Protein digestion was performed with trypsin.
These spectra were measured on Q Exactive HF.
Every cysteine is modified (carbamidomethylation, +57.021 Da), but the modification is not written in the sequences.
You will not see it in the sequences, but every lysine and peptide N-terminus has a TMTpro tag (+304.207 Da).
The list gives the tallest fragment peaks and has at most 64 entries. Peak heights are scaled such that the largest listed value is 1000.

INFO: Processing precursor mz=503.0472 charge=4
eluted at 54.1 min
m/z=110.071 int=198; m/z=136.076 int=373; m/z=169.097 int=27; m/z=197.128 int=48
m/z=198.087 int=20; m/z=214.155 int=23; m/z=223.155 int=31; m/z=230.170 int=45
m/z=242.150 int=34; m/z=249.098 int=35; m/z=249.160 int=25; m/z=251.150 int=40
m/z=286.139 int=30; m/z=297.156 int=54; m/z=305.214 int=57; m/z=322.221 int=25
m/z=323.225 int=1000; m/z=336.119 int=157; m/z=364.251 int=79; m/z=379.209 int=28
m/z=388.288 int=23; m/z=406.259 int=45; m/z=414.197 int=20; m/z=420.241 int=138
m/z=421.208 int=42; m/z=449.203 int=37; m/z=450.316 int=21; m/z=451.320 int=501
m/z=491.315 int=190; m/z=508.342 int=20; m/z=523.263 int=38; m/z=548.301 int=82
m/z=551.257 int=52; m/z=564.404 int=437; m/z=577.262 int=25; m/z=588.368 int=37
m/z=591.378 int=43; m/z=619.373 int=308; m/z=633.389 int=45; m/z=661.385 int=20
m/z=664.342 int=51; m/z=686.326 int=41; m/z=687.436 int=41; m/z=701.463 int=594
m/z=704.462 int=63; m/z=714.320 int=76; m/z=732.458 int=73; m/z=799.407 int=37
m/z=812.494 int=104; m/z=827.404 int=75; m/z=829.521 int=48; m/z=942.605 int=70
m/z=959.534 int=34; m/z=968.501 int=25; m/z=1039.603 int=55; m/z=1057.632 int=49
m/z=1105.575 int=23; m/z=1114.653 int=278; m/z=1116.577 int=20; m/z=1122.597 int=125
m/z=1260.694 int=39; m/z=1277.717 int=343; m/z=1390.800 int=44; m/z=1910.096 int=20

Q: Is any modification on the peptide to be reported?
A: The answer is no.

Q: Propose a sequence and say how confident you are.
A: {"VSQLYGDLQHLK": "firm, 99%"}

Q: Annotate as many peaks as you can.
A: 451.320: y1, 564.404: y2, 701.463: y3, 829.521: y4, 942.605: y5, 1057.632: y6, 1114.653: y7, 1277.717: y8, 1390.800: y9, 491.315: b2, 619.373: b3, 732.458: b4, 812.494: y4-NH3, 1260.694: y8-NH3, 591.378: a3, 704.462: a4, 214.155: internal-QL-CO, 223.155: internal-HL-CO, 242.150: internal-QL, 251.150: internal-HL, 286.139: internal-GDL, 336.119: internal-YGD, 379.209: internal-LQH, 414.197: internal-GDLQ, 449.203: internal-LYGD, 110.071: Imm-H, 136.076: Imm-Y, 305.214: intact tag

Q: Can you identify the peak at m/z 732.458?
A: The ion b4 gives the peak at m/z 732.458; it corresponds to the first 4 residues (VSQL), charge 1+.

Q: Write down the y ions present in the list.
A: y1, y2, y3, y4, y5, y6, y7, y8 and y9.